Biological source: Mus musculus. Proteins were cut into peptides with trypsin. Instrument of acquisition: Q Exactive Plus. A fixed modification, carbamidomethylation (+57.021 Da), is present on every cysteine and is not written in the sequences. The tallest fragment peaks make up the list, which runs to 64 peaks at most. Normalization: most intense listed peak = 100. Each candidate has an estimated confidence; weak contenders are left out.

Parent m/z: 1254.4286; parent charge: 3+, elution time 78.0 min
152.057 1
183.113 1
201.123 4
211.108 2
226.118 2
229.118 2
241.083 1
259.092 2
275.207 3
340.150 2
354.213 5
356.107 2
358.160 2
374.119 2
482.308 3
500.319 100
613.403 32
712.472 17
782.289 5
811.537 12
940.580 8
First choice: EVEEDS[+79.9663]EDEEMS[+79.9663]EDEDDS[+79.9663]S[+79.9663]GEEEVVIPQKK
Estimated confidence: 0.70
Lower-ranked matches: none of these - 0.30
Precursor neutral mass: 3760.264 Da
Ion assignments: 201.123 = a2+; 211.108 = b2-H2O+; 226.118 = PQ internal; 229.118 = b2+; 241.083 = EE-H2O internal; 259.092 = EE internal; 275.207 = y2+; 340.150 = b3-H2O+; 354.213 = PQK internal; 356.107 = EED-H2O internal; 358.160 = b3+; 374.119 = EED internal; 482.308 = y4-H2O+; 500.319 = y4+; 613.403 = y5+; 712.472 = y6+; 811.537 = y7+; 940.580 = y8+